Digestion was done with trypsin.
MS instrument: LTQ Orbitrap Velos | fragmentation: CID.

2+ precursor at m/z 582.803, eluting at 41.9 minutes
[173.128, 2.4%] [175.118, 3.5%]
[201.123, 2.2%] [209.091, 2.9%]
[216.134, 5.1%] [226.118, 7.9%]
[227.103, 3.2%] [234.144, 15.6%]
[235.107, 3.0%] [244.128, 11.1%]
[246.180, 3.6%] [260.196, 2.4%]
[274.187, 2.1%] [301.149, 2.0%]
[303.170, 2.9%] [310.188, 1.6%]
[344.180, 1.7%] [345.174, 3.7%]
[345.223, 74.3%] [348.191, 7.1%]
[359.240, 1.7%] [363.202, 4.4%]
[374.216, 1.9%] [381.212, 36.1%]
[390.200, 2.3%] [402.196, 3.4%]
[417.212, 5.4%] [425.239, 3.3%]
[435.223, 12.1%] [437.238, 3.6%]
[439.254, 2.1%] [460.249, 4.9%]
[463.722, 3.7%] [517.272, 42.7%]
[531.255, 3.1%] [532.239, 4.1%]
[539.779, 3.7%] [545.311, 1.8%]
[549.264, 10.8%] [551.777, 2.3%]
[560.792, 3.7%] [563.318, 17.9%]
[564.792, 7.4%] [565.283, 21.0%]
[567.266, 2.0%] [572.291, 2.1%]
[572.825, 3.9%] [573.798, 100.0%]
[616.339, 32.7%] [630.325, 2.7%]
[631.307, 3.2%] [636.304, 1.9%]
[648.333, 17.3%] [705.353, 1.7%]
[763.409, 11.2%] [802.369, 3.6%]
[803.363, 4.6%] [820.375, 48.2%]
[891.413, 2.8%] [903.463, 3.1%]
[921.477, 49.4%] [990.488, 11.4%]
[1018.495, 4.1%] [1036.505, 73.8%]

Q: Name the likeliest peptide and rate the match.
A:
* KDTGFVGDAVR (very strong)

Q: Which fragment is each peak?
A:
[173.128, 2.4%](?) [175.118, 3.5%](y1)
[201.123, 2.2%](?) [209.091, 2.9%](?)
[216.134, 5.1%](a2) [226.118, 7.9%](b2-H2O)
[227.103, 3.2%](b2-NH3) [234.144, 15.6%](?)
[235.107, 3.0%](?) [244.128, 11.1%](b2)
[246.180, 3.6%](?) [260.196, 2.4%](?)
[274.187, 2.1%](y2) [301.149, 2.0%](?)
[303.170, 2.9%](?) [310.188, 1.6%](?)
[344.180, 1.7%](b7-H2O^2) [345.174, 3.7%](b3)
[345.223, 74.3%](y3) [348.191, 7.1%](?)
[359.240, 1.7%](?) [363.202, 4.4%](?)
[374.216, 1.9%](?) [381.212, 36.1%](?)
[390.200, 2.3%](?) [402.196, 3.4%](b4)
[417.212, 5.4%](?) [425.239, 3.3%](?)
[435.223, 12.1%](?) [437.238, 3.6%](?)
[439.254, 2.1%](?) [460.249, 4.9%](y4)
[463.722, 3.7%](?) [517.272, 42.7%](y5)
[531.255, 3.1%](b5-H2O) [532.239, 4.1%](b5-NH3)
[539.779, 3.7%](?) [545.311, 1.8%](?)
[549.264, 10.8%](b5) [551.777, 2.3%](?)
[560.792, 3.7%](?) [563.318, 17.9%](?)
[564.792, 7.4%](?) [565.283, 21.0%](?)
[567.266, 2.0%](?) [572.291, 2.1%](?)
[572.825, 3.9%](?) [573.798, 100.0%](p-H2O^2)
[616.339, 32.7%](y6) [630.325, 2.7%](b6-H2O)
[631.307, 3.2%](b6-NH3) [636.304, 1.9%](?)
[648.333, 17.3%](b6) [705.353, 1.7%](b7)
[763.409, 11.2%](y7) [802.369, 3.6%](b8-H2O)
[803.363, 4.6%](b8-NH3) [820.375, 48.2%](b8)
[891.413, 2.8%](b9) [903.463, 3.1%](y9-H2O)
[921.477, 49.4%](y9) [990.488, 11.4%](b10)
[1018.495, 4.1%](y10-H2O) [1036.505, 73.8%](y10)